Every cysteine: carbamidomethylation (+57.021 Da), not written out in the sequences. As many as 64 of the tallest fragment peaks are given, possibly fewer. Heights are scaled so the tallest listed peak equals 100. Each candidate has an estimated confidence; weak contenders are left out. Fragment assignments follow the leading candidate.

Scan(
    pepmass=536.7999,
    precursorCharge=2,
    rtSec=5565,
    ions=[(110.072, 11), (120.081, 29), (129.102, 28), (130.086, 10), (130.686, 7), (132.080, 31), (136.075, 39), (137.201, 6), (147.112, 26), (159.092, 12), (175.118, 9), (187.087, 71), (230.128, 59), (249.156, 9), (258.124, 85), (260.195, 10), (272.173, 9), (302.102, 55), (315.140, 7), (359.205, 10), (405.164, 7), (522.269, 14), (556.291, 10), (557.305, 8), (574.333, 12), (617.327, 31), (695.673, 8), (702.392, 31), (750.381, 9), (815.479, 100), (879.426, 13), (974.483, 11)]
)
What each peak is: 147.112 is y(1), 260.195 is y(2), 574.333 is y(4), 702.392 is y(5), 815.479 is y(6), 258.124 is b(2), 129.102 is y(1)-18, 130.086 is y(1)-17, 557.305 is y(4)-17, 230.128 is a(2), 159.092 is imm. W
Top hit: AWLQQWIK
How sure: 99%
Mods: none
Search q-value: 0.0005
Precursor neutral mass: 1071.585 Da
Order not fixed by the main ion series: A1-W2, Q5-W6

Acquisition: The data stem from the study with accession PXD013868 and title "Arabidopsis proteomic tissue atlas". Sample from Arabidopsis thaliana. Recorded for this sample: strain: Columbia-0; genotype: wild type. Proteins were proteolysed with trypsin. How were the spectra acquired? On Q Exactive HF, using HCD.